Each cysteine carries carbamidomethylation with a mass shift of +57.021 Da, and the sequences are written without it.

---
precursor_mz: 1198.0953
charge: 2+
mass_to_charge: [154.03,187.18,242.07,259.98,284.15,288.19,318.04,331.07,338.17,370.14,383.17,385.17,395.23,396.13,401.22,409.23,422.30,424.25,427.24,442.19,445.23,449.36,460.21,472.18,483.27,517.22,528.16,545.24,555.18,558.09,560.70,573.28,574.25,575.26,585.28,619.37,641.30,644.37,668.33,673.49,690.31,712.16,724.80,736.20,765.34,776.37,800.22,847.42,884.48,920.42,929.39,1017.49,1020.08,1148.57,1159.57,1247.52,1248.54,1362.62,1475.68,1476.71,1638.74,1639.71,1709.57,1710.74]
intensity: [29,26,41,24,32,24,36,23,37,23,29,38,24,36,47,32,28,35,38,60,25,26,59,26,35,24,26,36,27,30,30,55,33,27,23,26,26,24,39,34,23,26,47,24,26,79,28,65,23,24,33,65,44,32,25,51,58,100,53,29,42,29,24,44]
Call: TASAEILAYLDDDAVASSQWLR, 99%
PTMs: none
Theoretical neutral mass: 2394.1703 Da
Error: +2.4 ppm
Share of listed intensity explained: 43%
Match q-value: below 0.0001
Protein match: Glycosyl transferase, family 2 (Tery_3433, Q10YZ8)
Organism: Trichodesmium erythraeum
Observed mass: 2394.176 Da
Fragment assignments: [(242.07, "b3-18"), (259.98, "b3"), (288.19, "y2"), (331.07, "b4"), (442.19, "b5-18"), (460.21, "b5"), (545.24, "a6"), (555.18, "b6-18"), (573.28, "b6"), (585.28, "y4-17"), (668.33, "b7-18"), (776.37, "y6"), (847.42, "y7"), (920.42, "b9"), (1017.49, "y9"), (1148.57, "b11"), (1247.52, "y11"), (1362.62, "y12"), (1475.68, "y13"), (1476.71, "y13 iso1"), (1638.74, "y14"), (1639.71, "y14 iso1")]

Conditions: The sample is from Trichodesmium erythraeum IMS101. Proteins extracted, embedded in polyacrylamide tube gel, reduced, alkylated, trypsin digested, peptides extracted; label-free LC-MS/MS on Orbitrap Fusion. Sample conditions: strain: IMS101. Protein cleavage by trypsin. Instrument = Orbitrap Fusion. Fragments were measured at unit resolution, so match them within 0.5 m/z.